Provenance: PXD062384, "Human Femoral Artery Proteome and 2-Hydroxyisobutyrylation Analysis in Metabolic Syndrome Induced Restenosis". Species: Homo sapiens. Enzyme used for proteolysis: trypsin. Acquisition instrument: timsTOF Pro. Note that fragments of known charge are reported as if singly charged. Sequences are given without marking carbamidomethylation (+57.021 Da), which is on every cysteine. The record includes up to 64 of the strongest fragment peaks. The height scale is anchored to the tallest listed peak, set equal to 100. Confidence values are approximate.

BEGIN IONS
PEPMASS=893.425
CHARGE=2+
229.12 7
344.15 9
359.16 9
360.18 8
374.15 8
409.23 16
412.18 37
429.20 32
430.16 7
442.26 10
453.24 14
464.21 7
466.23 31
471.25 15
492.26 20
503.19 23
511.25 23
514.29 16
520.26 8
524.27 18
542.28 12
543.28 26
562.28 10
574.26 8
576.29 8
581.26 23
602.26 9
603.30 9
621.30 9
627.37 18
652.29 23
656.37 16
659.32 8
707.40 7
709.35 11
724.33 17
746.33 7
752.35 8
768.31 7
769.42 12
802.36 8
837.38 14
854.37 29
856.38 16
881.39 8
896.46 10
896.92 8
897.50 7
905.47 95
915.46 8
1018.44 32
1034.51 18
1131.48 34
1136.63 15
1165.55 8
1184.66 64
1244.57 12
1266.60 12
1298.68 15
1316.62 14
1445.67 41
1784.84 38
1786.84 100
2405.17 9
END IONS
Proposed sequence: LYGWTMEPVFVCQR
Probability correct: 90%
Alternatives: nothing close
Theoretical neutral mass: 1784.8378 Da | Share of listed intensity explained: 20% | Backbone bonds with an ion: 6 of 13 | Organism: Homo sapiens | Residues the ladder does not order: L1-W4, P8-V9, V11-R14
Annotated peaks:
453.24 → y7²⁺
492.26 → a4
520.26 → b4
562.28 → y4
603.30 → b5-H2O
621.30 → b5
709.35 → y5
746.33 → y12-H2O²⁺
752.35 → b6
881.39 → b7
905.47 → y7
1034.51 → y8
1165.55 → y9
1266.60 → y10